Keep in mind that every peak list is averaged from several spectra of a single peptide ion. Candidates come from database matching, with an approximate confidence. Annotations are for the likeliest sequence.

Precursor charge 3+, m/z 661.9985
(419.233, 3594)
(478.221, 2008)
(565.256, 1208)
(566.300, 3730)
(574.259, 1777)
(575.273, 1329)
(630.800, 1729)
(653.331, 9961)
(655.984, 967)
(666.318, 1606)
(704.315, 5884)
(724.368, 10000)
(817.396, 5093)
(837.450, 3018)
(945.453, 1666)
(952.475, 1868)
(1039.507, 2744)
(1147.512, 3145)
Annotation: y3 +PFR at 419.233 | y4 +F at 566.300 | y5 +S at 653.331 | y6 +A at 724.368 | y7 +L at 837.450 | y8 +D at 952.475 | y9 +S at 1039.507 | b4 at 478.221 | b5 +P at 575.273 | b6 +E at 704.315 | b7 +L at 817.396 | b8 +Q at 945.453 | b10 +SD at 1147.512 | b10 2+ at 574.259 | b11 2+ +L at 630.800 | b12 2+ +A at 666.318 | b10-H2O 2+ at 565.256 | parent-H2O 3+ at 655.984
Proposed peptide: KFSDPELQSDLASFPFR
ID confidence: 99%
Modifications: none | Calculated mass: 1982.9738 Da | Explained intensity: 100% | Cleavages seen: 11 of 16 | Order taken from the database: K1-D4, P15-R17

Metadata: Source species: Zea mays. Peptide fragmentation: CID.